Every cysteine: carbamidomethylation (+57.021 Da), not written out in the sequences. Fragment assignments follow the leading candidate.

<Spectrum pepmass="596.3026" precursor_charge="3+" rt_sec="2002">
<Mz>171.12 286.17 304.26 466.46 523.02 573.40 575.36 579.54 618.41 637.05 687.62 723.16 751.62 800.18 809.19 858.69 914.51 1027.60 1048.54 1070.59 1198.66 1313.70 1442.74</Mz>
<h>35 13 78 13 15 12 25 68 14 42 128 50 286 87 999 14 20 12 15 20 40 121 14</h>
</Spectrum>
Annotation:
- 304.26: y2 +ER
- 575.36: y4 +RD
- 579.54: y10++
- 637.05: y11++ +D
- 687.62: y12++ +T
- 723.16: y13++ +A
- 751.62: y14++ +G
- 809.19: y15++ +D
- 171.12: b2 +AV
- 800.18: y15-H2O++
Putative peptide: AVDGATDLIAAVDRDER (0.99)
Modified residues: none | Intensity explained: 85% | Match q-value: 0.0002 | Order not fixed by the main ion series: A1-V2, L8-D13, R14-D15, E16-R17

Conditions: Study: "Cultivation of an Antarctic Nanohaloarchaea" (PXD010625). The study cultivates the Antarctic nanohaloarchaeon Candidatus Nanohaloarchaeum antarcticus and shows it depends on the haloarchaeal host Halorubrum lacusprofundi. Proteomics of an enrichment co-culture rich in the nanohaloarchaeon assessed its metabolic pathways and the very large SPEARE protein. Protein from one culture was separated by gel electrophoresis into molecular-weight slices, and each slice was analysed. Sample conditions: run type: fraction series; organism: Candidatus Nanohaloarchaeum antarcticus with Halorubrum lacusprofundi (enrichment co-culture); material: cells (whole cell protein extract); extract: SDS-PAGE gel slice, in-gel trypsin digest; fraction: gel slice 95-175 kDa. The peptides result from digestion with trypsin. The spectra were recorded on Orbitrap Fusion Lumos. Fragment masses are of low resolution, good to about 0.5 m/z.